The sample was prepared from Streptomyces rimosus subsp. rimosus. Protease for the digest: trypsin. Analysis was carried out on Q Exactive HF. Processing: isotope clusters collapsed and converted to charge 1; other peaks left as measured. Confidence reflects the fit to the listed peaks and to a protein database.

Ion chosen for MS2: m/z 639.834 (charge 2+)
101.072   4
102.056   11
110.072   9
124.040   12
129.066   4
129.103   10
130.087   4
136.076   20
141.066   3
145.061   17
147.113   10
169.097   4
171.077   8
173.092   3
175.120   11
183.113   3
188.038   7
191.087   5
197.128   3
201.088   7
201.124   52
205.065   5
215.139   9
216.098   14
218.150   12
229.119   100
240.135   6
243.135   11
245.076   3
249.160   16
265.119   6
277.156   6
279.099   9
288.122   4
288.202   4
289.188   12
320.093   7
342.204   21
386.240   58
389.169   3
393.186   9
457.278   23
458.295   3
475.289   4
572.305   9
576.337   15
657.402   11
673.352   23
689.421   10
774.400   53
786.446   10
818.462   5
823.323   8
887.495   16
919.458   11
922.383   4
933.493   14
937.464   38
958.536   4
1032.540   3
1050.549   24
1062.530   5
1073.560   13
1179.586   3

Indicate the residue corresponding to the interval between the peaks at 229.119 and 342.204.
The spacing comes out at 113.085. That corresponds to leucine or isoleucine (L/I), residue mass 113.084.

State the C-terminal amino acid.
Residue: lysine (K).

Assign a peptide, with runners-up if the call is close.
VELYTTDAPAAK
Match probability: 99%

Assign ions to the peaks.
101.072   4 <none>
102.056   11 <immonium E>
110.072   9 <none>
124.040   12 <none>
129.066   4 <none>
129.103   10 <y(1)-H2O>
130.087   4 <y(1)-NH3>
136.076   20 <immonium Y>
141.066   3 <none>
145.061   17 <none>
147.113   10 <y(1)>
169.097   4 <int. AP>
171.077   8 <none>
173.092   3 <none>
175.120   11 <none>
183.113   3 <none>
188.038   7 <none>
191.087   5 <none>
197.128   3 <none>
201.088   7 <none>
201.124   52 <a(2)>
205.065   5 <none>
215.139   9 <int. EL-CO>
216.098   14 <none>
218.150   12 <y(2)>
229.119   100 <b(2)>
240.135   6 <int. APA>
243.135   11 <int. EL>
245.076   3 <none>
249.160   16 <int. LY-CO>
265.119   6 <int. YT>
277.156   6 <int. LY>
279.099   9 <none>
288.122   4 <int. TDA>
288.202   4 <none>
289.188   12 <y(3)>
320.093   7 <none>
342.204   21 <b(3)>
386.240   58 <y(4)>
389.169   3 <int. TTDA>
393.186   9 <none>
457.278   23 <y(5)>
458.295   3 <none>
475.289   4 <none>
572.305   9 <y(6)>
576.337   15 <none>
657.402   11 <none>
673.352   23 <y(7)>
689.421   10 <none>
774.400   53 <y(8)>
786.446   10 <none>
818.462   5 <none>
823.323   8 <none>
887.495   16 <none>
919.458   11 <y(9)-H2O>
922.383   4 <none>
933.493   14 <none>
937.464   38 <y(9)>
958.536   4 <none>
1032.540   3 <y(10)-H2O>
1050.549   24 <y(10)>
1062.530   5 <none>
1073.560   13 <none>
1179.586   3 <y(11)>

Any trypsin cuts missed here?
Zero.

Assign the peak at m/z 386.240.
That's y(4) at m/z 386.240, in other words the last 4 residues (PAAK), charge 1+.

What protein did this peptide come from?
27 kDa antigen Cfp30B (SRIMR7_00225, A0ABY3YRX5), residues 141 to 152.

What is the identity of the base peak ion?
Peak m/z 229.119 -> b(2): the first 2 residues (VE), charge 1+.